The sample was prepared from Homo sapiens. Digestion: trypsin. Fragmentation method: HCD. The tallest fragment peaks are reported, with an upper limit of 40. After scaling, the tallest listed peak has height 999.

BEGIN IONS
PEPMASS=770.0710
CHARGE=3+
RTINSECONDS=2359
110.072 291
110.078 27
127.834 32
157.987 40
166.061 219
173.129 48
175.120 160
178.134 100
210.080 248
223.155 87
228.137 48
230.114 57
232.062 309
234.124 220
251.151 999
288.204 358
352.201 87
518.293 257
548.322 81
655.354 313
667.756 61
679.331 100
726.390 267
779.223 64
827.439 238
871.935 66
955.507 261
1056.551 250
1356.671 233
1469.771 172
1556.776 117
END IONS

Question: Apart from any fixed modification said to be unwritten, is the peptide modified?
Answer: No reportable modification.

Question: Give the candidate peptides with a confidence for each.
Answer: LHTTLSVSLGNETQTAHTELR 99%

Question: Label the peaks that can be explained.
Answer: 175.12 [y1 +R], 288.20 [y2 +L], 518.29 [y4 +TE], 655.35 [y5 +H], 726.39 [y6 +A], 827.44 [y7 +T], 955.51 [y8 +Q], 1056.55 [y9 +T], 1356.67 [y12 +GNE], 1556.78 [y14 +SL], 871.94 [y16++ +SV], 251.15 [b2 +LH], 352.20 [b3 +T], 548.32 [b5-H2O], 223.16 [a2], 230.11 [internal TQ], 110.07 [imm(H)]

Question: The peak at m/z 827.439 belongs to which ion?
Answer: m/z 827.439 is labelled y7, which refers to the last 7 residues (TAHTELR), charge 1+.

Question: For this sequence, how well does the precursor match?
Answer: Calc. m/z 770.0679, error +4.0 ppm.